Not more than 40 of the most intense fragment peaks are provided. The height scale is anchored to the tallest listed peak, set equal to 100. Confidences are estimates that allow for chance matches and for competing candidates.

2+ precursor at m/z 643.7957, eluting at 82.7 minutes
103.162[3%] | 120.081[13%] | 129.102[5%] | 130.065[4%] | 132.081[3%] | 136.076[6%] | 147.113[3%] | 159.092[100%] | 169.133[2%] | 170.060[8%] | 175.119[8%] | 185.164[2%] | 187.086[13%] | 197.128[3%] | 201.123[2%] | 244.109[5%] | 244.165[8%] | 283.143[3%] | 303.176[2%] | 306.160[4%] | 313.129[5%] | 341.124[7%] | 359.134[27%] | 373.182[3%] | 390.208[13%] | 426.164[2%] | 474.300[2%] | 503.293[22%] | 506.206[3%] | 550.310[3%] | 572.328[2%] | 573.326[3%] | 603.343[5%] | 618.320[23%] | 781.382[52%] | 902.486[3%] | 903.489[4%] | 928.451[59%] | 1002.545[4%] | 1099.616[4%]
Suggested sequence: N(deam)GWFYDISQR
Probability correct: 98%
PTMs: deamidation on N1
Chemical formula: C59H79N15O18
Monoisotopic mass: 1285.5728 Da
Share of listed intensity explained: 78%
Bonds covered: 7 of 9
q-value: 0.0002
Fragment matches:
  120.081 imm(F)
  136.076 imm(Y)
  159.092 imm(W)
  175.119 y1
  201.123 int. IS
  244.109 int. GW
  303.176 y2
  341.124 b3-H2O
  359.134 b3
  373.182 y3-NH3
  390.208 y3
  426.164 int. FYD
  503.293 y4
  506.206 b4
  618.320 y5
  781.382 y6
  928.451 y7

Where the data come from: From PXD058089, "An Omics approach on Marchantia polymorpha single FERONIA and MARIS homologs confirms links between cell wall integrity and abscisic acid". The analysed material came from Marchantia polymorpha. Recorded for this sample: run type: fraction series; material: thallus with rhizoids; pooled conditions: Tak-1, Tak-2, Mpfer-1, Mpmri-1; extract: strong cation exchange fractionation; fraction: SCX fraction 7. enzyme=trypsin. Mass spectrometer Q Exactive Plus, fragmentation HCD.